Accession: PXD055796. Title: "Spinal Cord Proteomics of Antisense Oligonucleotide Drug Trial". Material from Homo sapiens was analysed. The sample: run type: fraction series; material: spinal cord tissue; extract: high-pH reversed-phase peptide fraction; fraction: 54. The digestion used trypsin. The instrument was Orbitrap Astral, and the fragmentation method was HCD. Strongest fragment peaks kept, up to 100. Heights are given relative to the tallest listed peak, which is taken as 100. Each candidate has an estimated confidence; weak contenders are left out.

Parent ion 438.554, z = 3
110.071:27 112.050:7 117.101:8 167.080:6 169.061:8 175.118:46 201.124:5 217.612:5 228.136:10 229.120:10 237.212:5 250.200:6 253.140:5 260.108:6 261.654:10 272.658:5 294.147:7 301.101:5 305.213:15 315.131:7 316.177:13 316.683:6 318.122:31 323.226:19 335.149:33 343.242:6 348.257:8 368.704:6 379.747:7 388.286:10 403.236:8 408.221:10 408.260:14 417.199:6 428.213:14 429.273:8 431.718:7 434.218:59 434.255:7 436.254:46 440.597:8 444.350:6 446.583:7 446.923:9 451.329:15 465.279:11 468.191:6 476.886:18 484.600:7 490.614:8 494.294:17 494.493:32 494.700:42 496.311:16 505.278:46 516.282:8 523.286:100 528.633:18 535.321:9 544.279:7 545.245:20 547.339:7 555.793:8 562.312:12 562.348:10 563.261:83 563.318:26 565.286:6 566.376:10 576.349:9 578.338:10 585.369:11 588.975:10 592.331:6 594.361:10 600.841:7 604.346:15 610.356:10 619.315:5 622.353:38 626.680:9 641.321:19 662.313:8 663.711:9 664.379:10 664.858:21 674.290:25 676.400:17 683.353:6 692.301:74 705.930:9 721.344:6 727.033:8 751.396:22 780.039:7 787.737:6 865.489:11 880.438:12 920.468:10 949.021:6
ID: [TMTpro]-MSVEEVC[Carbamidomethyl]R (0.99)
Formula: C47[13C]7H93N13[15N]2O18S2; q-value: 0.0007; Protein match: Sodium/potassium-transporting ATPase subunit alpha-3 (ATP1A3, P13637); Position in protein: 36-43
Annotation: 175.118 (y1), 217.612 (y3++), 260.108 (int(VC[Carbamidomethyl])), 305.213 (tag ion), 318.122 (y2-NH3), 335.149 (y2), 408.260 (a1), 434.218 (y3), 436.254 (b1), 505.278 (b2-H2O), 523.286 (b2), 545.245 (y4-H2O), 563.261 (y4), 594.361 (a3), 604.346 (b3-H2O), 622.353 (b3), 674.290 (y5-H2O), 692.301 (y5), 751.396 (b4), 880.438 (b5)